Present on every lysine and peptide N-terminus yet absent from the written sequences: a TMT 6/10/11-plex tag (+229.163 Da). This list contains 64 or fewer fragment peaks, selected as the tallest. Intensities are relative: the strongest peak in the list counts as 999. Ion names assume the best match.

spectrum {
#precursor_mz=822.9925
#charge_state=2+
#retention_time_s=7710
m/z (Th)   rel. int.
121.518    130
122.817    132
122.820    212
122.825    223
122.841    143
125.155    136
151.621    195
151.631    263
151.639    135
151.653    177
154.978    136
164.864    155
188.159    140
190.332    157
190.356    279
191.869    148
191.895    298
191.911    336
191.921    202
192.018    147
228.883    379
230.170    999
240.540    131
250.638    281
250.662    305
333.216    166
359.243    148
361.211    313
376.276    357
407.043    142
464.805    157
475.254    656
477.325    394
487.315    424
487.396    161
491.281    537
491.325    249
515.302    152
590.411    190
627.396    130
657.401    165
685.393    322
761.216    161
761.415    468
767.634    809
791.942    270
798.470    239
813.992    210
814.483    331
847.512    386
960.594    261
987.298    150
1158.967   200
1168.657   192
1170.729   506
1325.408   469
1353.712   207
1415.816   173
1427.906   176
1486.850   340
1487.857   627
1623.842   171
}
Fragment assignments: tag ion = 230.170 | b2 = 475.254 | y8 = 1170.729 | y2 = 477.325 | y5 = 847.512 | y1 = 376.276 | p-NH3²⁺ = 814.483 | b4 = 685.393 | b1 = 361.211 | y6 = 960.594 | b5 = 798.470 | p-H2O²⁺ = 813.992 | b8 = 1168.657 | y3 = 590.411 | a1 = 333.216 | a4 = 657.401
What it could be:
* MNPLIQEITK, probability 99%
Chemical formula: C68[13C]8H131N15[15N]2O20S
Calculated monoisotopic mass: 1643.9686 Da
Precursor error: +1.1 ppm
Explained intensity: 34%
Source protein: Large ribosomal subunit protein bL19 (rplS, A0A2A5L7A3)
Location: 1-10
Species: Lacticaseibacillus rhamnosus
Residues whose order the peaks leave open: P3-L4, Q6-E7

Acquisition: The biological source of the sample is Lacticaseibacillus rhamnosus. Proteolysis was carried out with trypsin. Peptide fragmentation: HCD.